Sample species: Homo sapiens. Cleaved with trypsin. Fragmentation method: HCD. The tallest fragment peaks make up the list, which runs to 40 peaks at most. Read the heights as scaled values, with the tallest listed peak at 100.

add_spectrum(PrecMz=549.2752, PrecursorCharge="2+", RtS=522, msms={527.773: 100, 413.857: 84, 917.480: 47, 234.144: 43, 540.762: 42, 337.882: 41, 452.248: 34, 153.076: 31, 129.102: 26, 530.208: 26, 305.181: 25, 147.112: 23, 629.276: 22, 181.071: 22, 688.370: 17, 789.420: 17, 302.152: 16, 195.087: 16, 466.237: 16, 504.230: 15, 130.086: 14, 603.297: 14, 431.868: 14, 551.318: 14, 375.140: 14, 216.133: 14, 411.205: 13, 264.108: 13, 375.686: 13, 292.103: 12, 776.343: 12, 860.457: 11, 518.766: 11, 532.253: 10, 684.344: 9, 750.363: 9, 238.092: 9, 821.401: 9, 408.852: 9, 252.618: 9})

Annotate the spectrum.
147.112 -> y(1) | 234.144 -> y(2) | 305.181 -> y(3) | 452.248 -> y(4) | 551.318 -> y(5) | 688.370 -> y(6) | 789.420 -> y(7) | 860.457 -> y(8) | 917.480 -> y(9) | 181.071 -> b(1) | 238.092 -> b(2) | 129.102 -> y(1)-H2O | 130.086 -> y(1)-NH3 | 216.133 -> y(2)-H2O | 153.076 -> a(1) | 540.762 -> precursor-NH3 2+

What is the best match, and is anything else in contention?
[Carbamyl]-HGATHVFASK
Confidence: 99%

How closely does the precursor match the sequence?
The error is -5.0 ppm relative to the theoretical m/z of 549.2780.

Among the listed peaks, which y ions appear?
y1, y2, y3, y4, y5, y6, y7, y8 and y9.